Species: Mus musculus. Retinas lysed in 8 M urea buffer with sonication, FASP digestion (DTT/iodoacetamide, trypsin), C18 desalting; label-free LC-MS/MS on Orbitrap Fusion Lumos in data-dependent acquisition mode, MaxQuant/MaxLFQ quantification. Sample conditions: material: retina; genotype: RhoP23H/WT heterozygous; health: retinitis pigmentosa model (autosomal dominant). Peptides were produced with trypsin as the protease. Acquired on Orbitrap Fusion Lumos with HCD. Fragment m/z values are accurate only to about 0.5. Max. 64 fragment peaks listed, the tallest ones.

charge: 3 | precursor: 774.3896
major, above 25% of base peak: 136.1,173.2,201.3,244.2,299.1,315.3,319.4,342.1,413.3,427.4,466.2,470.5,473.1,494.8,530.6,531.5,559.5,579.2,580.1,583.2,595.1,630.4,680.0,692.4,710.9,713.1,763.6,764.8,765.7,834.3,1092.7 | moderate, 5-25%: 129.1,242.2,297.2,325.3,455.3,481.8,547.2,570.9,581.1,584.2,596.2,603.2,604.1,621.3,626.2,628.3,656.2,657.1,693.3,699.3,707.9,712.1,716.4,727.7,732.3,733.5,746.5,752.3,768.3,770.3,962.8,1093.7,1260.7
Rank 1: SINPDEAVAYGAAVQAAILM[Oxidation]GDK with an M+1 precursor
Match confidence: 0.90
Runners-up: -
Modified residues: oxidation on M20
Formula: C100H162N26O35S
Explained intensity: 49%
Cleavages seen: 14 of 22
Order not shown by the fragments: S1-I2, P4-E6, A7-Y10, G21-K23
Peaks accounted for: a2 = 173.2, y7 = 763.6, y5 = 579.2, b12^2+ = 595.1, b13^2+ = 630.4, b2 = 201.3, y6 = 692.4, b3 = 315.3, b11^2+ = 559.5, y4 = 466.2, b14^2+ = 680.0, imm. Y = 136.1, y8 = 834.3, y3 = 319.4, precursor-H2O^3+ = 768.3, y9^2+ = 481.8, b6 = 656.2, y13 = 1260.7, b3-H2O = 297.2, a6 = 628.3, y7-NH3 = 746.5, y9 = 962.8, y1-H2O = 129.1, y6 M+1 = 693.3